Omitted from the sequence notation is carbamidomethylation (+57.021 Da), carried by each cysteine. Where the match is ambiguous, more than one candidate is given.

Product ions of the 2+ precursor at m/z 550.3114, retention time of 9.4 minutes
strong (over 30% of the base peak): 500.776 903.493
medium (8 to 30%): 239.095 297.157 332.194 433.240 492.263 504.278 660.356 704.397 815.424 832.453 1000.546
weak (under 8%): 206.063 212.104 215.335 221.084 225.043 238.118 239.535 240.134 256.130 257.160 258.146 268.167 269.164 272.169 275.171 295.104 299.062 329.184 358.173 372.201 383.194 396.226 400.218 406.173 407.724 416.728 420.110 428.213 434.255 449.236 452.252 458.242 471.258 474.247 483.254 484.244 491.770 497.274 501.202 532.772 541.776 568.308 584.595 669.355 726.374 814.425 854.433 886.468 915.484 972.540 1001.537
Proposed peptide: VPAQK[Lactyl]ATGQK
How sure: 75%
Other possibilities: none
Precursor neutral mass: 1098.608 Da
Marked peaks: y2-H2O at 257.160; y2-NH3 at 258.146; b3 at 268.167; y2 at 275.171; PAQ internal at 297.157; QK[Lactyl] internal at 329.184; y3 at 332.194; ATGQ internal at 358.173; b4 at 396.226; AQK[Lactyl] internal at 400.218; y7-H2O²⁺ at 407.724; y7²⁺ at 416.728; y4 at 433.240; y8²⁺ at 452.252; AQK[Lactyl]A internal at 471.258; y9-H2O²⁺ at 491.770; y9-NH3²⁺ at 492.263; PAQK[Lactyl] internal at 497.274; y9²⁺ at 500.776; y5 at 504.278; PAQK[Lactyl]A internal at 568.308; PAQK[Lactyl]AT internal at 669.355; y6 at 704.397; y7-NH3 at 815.424; y7 at 832.453; y8-NH3 at 886.468; y8 at 903.493; y9 at 1000.546

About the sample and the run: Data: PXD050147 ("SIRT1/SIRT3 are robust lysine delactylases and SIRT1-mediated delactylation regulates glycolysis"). The sample was taken from Homo sapiens. HepG2 cell lysates were digested in solution with trypsin. Peptides were enriched with pan anti-Kla or pan anti-Kac antibody beads in NETN buffer, eluted with 0.1% TFA, and analysed label-free on a Q Exactive HF. The sample: strain: HepG2; material: cells; health: hepatoblastoma; genotype: SIRT1 knockout; extract: lysine lactylation peptide enrichment (pan anti-Kla). Proteins were proteolysed with trypsin. MS2 spectra: HCD, acquired on Q Exactive HF.